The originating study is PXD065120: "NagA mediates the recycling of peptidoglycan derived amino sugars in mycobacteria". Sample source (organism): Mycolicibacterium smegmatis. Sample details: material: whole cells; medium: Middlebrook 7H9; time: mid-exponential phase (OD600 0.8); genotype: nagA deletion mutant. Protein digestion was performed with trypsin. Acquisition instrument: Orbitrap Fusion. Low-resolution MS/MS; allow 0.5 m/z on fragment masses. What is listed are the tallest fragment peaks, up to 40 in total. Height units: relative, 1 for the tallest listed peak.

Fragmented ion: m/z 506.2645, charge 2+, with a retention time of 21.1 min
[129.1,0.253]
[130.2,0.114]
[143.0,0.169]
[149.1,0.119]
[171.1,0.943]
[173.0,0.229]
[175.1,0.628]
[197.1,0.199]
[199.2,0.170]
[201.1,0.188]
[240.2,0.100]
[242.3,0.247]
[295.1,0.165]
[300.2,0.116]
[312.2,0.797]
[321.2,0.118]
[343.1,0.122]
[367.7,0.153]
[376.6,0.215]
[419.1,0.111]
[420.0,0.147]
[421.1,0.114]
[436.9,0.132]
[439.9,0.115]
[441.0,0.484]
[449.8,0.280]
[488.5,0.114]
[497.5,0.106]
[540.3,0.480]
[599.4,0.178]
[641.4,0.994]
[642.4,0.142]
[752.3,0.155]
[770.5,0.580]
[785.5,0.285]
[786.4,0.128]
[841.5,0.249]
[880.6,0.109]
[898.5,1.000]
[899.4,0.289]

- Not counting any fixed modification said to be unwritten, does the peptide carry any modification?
  No modifications to list.

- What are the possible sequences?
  {"LGAETVEHR": "99%"}

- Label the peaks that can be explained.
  {"175.1": "y1", "312.2": "y2", "540.3": "y4", "641.4": "y5", "321.2": "y5^2+", "770.5": "y6", "841.5": "y7", "898.5": "y8", "449.8": "y8^2+", "171.1": "b2", "242.3": "b3", "497.5": "precursor-H2O^2+", "642.4": "y5 iso1", "899.4": "y8 iso1"}

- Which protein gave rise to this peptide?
  DNA-binding protein (MSMEI_0079, I7G166), residues 67 to 75.

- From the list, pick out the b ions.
  b2 and b3.

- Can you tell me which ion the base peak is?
  m/z 898.5, ion y8, the last 8 residues (GAETVEHR), charge 1+.

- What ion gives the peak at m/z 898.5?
  That's y8 at m/z 898.5, in other words the last 8 residues (GAETVEHR), charge 1+.